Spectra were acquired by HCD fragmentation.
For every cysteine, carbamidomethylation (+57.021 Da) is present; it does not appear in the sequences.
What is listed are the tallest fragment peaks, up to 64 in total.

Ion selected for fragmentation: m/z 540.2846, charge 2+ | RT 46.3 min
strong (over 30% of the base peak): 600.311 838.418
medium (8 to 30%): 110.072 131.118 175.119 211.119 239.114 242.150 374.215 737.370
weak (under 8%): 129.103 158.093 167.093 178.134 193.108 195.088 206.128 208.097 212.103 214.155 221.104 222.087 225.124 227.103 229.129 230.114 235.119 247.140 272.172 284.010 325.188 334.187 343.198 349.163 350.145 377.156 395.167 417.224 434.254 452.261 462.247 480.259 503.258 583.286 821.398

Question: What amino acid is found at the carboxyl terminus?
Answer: It is arginine (R).

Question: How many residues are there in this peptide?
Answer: It has 9 residues.

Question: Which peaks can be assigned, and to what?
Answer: 175.119 y1 +R, 374.215 y3 +AQ, 503.258 y4 +E, 600.311 y5 +P, 737.370 y6 +H, 838.418 y7 +T, 242.150 b2 +LQ, 343.198 b3 +T, 480.259 b4 +H, 158.093 y1-NH3, 583.286 y5-NH3, 821.398 y7-NH3, 225.124 b2-NH3, 325.188 b3-H2O, 462.247 b4-H2O, 214.155 a2, 452.261 a4, 211.119 int TH-CO, 212.103 int QT-H2O, 221.104 int TH-H2O, 227.103 int PE, 230.114 int QT, 235.119 int HP, 239.114 int TH, 110.072 Imm-H

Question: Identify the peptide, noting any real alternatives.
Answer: LQTHPEAQR
Probability correct: 0.99